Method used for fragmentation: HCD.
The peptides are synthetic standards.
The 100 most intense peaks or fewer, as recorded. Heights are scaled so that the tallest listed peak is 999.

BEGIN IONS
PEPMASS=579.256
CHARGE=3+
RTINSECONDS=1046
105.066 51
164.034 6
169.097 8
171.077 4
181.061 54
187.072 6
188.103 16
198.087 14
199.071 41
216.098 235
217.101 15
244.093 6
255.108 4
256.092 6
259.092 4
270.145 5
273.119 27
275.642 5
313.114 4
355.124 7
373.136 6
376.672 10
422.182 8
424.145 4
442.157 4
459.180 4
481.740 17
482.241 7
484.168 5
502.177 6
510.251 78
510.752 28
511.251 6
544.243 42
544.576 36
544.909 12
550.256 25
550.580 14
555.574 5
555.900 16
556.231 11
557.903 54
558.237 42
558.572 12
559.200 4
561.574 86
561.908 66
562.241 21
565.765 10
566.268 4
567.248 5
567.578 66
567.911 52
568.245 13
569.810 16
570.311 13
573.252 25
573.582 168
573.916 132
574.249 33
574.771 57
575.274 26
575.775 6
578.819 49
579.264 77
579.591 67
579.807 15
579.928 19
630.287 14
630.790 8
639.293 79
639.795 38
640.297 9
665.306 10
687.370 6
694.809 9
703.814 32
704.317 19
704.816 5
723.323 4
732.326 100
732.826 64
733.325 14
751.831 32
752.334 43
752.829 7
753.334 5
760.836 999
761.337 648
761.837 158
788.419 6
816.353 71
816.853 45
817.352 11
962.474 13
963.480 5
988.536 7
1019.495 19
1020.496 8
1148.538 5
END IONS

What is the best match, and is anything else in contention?
SQGGEEEGPLSDKC[Carbamidomethyl]SR 99%

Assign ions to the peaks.
  422.182 y3
  275.642 y4 2+
  665.306 y5
  752.334 y6
  376.672 y6 2+
  962.474 y8
  481.740 y8 2+
  1019.495 y9
  510.251 y9 2+
  1148.538 y10
  574.771 y10 2+
  639.293 y11 2+
  703.814 y12 2+
  732.326 y13 2+
  760.836 y14 2+
  216.098 b2
  273.119 b3
  459.180 b5
  565.765 y10-H2O 2+
  630.287 y11-H2O 2+
  694.809 y12-H2O 2+
  723.323 y13-H2O 2+
  751.831 y14-H2O 2+
  816.353 y15-NH3 2+
  198.087 b2-H2O
  199.071 b2-NH3
  255.108 b3-H2O
  256.092 b3-NH3
  313.114 b4-NH3
  442.157 b5-NH3
  188.103 a2
  573.252 prec-H2O 3+
  573.582 prec-NH3 3+
  187.072 int GE
  244.093 int GGE
  259.092 int EE
  373.136 int GGEE
  217.101 b2 M+1
  482.241 y8 2+ M+1
  510.752 y9 2+ M+1
  511.251 y9 2+ M+2
  566.268 y10-H2O 2+ M+1
  573.916 prec-NH3 3+ M+1
  574.249 prec-NH3 3+ M+2
  575.274 y10 2+ M+1
  575.775 y10 2+ M+2
  630.790 y11-H2O 2+ M+1
  639.795 y11 2+ M+1
  640.297 y11 2+ M+2
  704.317 y12 2+ M+1
  704.816 y12 2+ M+2
  732.826 y13 2+ M+1
  733.325 y13 2+ M+2
  753.334 y6 M+1
  761.337 y14 2+ M+1
  761.837 y14 2+ M+2
  816.853 y15-NH3 2+ M+1
  817.352 y15-NH3 2+ M+2
  963.480 y8 M+1
  1020.496 y9 M+1

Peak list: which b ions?
b2, b3 and b5.

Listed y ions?
y3, y4, y5, y6, y8, y9, y10, y11, y12, y13 and y14.

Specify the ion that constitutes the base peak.
That peak, m/z 760.836, is y14 2+: the last 14 residues (GGEEEGPLSDKCSR), charge 2+.

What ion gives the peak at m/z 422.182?
The peak at m/z 422.182 is assigned to y3, which represents the last 3 residues (CSR), charge 1+.